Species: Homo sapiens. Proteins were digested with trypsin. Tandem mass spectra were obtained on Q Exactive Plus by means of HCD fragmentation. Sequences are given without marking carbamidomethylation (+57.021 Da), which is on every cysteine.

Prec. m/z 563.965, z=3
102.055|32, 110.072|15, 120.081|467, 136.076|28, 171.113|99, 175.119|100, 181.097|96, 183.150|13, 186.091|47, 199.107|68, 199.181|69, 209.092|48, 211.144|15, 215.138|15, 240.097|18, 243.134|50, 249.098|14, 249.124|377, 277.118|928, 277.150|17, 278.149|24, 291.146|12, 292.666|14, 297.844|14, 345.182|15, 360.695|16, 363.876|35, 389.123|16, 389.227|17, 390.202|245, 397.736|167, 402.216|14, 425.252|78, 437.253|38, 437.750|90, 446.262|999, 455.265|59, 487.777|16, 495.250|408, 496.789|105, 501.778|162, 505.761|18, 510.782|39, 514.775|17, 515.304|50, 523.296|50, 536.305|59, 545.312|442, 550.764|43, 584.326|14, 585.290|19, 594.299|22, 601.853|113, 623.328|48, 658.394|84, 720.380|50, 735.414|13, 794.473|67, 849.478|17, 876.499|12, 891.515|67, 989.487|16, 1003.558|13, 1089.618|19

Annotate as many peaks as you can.
102.055 is immonium E | 120.081 is immonium F | 171.113 is int PT-CO | 175.119 is y_1 | 181.097 is int PT-H2O | 183.150 is int LP-CO | 199.107 is int PT | 211.144 is int LP | 215.138 is int EL-CO | 243.134 is int EL | 249.124 is a_2 | 277.118 is b_2 | 292.666 is y_5-H3PO4²⁺ | 390.202 is b_3 | 397.736 is y_7-H3PO4²⁺ | 446.262 is y_8-H3PO4²⁺ | 495.250 is y_8²⁺ | 496.789 is y_9-H3PO4²⁺ | 515.304 is y_4 | 545.312 is y_10-H3PO4²⁺ | 584.326 is y_5-H3PO4 | 585.290 is y_10-H2O²⁺ | 594.299 is y_10²⁺ | 601.853 is y_11-H3PO4²⁺ | 658.394 is y_12-H3PO4²⁺ | 891.515 is y_8-H3PO4 | 989.487 is y_8 | 1089.618 is y_10-H3PO4

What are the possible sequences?
1) FELLPTPPLS(+79.97)PSRR [0.98]